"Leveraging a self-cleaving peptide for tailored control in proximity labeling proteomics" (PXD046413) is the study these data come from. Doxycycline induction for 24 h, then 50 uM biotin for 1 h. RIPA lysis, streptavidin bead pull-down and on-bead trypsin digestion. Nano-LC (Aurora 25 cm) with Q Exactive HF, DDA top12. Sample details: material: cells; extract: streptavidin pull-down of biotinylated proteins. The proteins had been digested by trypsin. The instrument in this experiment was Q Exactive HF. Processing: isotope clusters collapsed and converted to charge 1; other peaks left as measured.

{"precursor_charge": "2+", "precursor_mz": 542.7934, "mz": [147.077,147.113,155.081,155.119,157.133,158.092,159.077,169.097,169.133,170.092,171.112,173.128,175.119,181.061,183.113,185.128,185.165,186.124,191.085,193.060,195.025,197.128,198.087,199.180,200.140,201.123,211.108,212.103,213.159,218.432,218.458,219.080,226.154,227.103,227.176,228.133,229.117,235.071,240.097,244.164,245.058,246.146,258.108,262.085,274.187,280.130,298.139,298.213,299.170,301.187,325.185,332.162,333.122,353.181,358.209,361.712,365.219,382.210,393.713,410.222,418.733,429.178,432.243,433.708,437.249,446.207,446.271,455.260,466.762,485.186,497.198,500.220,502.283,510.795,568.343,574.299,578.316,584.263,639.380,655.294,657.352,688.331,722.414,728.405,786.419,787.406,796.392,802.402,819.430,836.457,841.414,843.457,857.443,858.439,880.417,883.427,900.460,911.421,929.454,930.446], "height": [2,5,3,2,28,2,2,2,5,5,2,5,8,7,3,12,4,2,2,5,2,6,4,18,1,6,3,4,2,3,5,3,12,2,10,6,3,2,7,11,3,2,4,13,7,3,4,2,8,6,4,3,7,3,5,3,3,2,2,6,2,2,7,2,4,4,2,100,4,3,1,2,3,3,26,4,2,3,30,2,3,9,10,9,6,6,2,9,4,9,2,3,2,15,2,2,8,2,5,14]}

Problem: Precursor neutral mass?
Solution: A neutral mass of 1083.572 Da follows from (m/z − 1.00728) × 2.

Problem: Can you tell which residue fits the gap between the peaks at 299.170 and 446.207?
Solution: The difference is 147.037, which corresponds to methionine (M) with oxidation, residue mass 147.035.

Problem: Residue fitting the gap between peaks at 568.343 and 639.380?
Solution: The two peaks differ by 71.037; this matches alanine (A), residue mass 71.037.

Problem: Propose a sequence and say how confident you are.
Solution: ALNM[Oxidation]AIPGGPK
ID confidence: very strong, 99%
Also possible: none

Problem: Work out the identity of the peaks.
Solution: 147.113: y1, 244.164: y2, 301.187: y3, 358.209: y4, 455.260: y5, 228.133: y5++, 568.343: y6, 639.380: y7, 786.419: y8, 393.713: y8++, 900.460: y9, 185.128: b2, 299.170: b3, 446.207: b4, 841.414: b9, 226.154: y2-H2O, 722.414: y8-CH4SO, 361.712: y8-CH4SO++, 836.457: y9-CH4SO, 883.427: y9-NH3, 382.210: b4-CH4SO, 429.178: b4-NH3, 500.220: b5-NH3, 157.133: a2, 510.795: precursor-CH4SO++, 155.081: internal PG, 191.085: internal M[Oxidation]A-CO, 212.103: internal PGG, 219.080: internal M[Oxidation]A, 262.085: internal NM[Oxidation], 325.185: internal IPGG, 332.162: internal M[Oxidation]AI, 333.122: internal NM[Oxidation]A

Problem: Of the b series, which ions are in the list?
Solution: b2, b3, b4 and b9.

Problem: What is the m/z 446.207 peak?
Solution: The ion at m/z 446.207 is b4, corresponding to the first 4 residues (ALNM), charge 1+.